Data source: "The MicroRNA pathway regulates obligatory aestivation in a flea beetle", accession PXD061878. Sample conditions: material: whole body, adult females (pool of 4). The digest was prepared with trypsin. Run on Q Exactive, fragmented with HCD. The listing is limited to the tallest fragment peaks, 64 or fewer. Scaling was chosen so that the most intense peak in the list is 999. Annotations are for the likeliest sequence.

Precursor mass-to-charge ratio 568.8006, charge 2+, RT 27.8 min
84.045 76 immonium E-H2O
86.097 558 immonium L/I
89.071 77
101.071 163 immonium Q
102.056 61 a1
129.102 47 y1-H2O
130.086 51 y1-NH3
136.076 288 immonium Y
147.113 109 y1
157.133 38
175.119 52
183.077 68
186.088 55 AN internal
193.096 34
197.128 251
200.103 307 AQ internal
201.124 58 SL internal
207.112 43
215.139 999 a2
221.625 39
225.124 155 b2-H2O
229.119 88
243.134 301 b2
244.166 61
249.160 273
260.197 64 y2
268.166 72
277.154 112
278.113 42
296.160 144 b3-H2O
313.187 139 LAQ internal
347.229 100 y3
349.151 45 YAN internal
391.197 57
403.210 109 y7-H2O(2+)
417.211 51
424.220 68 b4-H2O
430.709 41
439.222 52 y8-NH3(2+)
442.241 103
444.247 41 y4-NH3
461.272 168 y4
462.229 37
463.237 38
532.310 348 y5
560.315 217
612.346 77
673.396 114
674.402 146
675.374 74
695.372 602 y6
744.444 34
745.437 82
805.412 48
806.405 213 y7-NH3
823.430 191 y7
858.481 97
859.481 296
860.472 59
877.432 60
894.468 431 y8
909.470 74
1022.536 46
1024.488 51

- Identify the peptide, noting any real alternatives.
  ELAQYANSLK (99%)

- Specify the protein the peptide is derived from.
  Cytochrome b-c1 complex subunit 2, mitochondrial (PSYICH_LOCUS1411, A0A9P0G6Y1), residues 224 to 233.